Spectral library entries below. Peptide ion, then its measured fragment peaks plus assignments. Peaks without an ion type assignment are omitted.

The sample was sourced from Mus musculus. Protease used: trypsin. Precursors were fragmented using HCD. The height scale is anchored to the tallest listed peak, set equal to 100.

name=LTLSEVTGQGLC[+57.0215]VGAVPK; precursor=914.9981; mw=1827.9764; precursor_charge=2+
m/e              rel. int. (%)    assignment
129.103          32               y1-H2O
147.113          22               y1
187.144          15               a2
197.129          26               b2-H2O
201.124          24               internal LS
215.139          32               b2
217.082          15               internal SE
226.155          19               y2-H2O
244.166          100              y2
310.213          23               b3-H2O
316.150          12               internal SEV
343.235          14               y3
471.293          25               y5
526.292          14               b5-H2O
730.394          13               y7
900.501          23               y9
1085.579         34               y11
1186.625         43               y12
1285.705         15               y13
Assignment confidence: 99%